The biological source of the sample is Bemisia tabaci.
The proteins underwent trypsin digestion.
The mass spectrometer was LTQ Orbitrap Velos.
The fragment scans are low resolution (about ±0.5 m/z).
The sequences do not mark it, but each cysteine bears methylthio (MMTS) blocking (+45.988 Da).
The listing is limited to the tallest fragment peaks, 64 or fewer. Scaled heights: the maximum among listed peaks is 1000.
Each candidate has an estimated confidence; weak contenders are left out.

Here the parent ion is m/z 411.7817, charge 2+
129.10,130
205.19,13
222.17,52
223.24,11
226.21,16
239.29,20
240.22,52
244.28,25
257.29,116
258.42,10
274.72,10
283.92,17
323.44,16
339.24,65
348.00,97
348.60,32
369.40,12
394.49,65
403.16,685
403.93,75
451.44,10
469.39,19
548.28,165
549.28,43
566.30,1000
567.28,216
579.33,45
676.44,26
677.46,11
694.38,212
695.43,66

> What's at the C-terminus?
K = lysine.

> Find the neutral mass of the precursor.
The m/z less the proton mass (1.00728), all multiplied by 2, is 821.549 Da.

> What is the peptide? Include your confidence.
- KKPPKPK | 99%

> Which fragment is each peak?
566.30  y5
403.16  parent-H2O^2+
567.28  y5 isotope
694.38  y6
548.28  y5-H2O
129.10  y1-H2O
257.29  b2
348.00  y6^2+
695.43  y6 isotope
240.22  b2-NH3
579.33  b5
676.44  b6
244.28  y2
239.29  b2-H2O

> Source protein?
C2H2-type domain-containing protein (BEMITA_LOCUS3712, A0A9P0F0D2), residues 337 to 343 (not unique: other genes encoding it, 1).

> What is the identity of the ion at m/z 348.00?
m/z 348.00 is assigned as y6^2+, that is, the last 6 residues (KPPKPK), charge 2+.

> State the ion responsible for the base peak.
m/z 566.30 is y5: the last 5 residues (PPKPK), charge 1+.

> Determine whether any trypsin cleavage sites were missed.
Yes: after K1 (1 in all).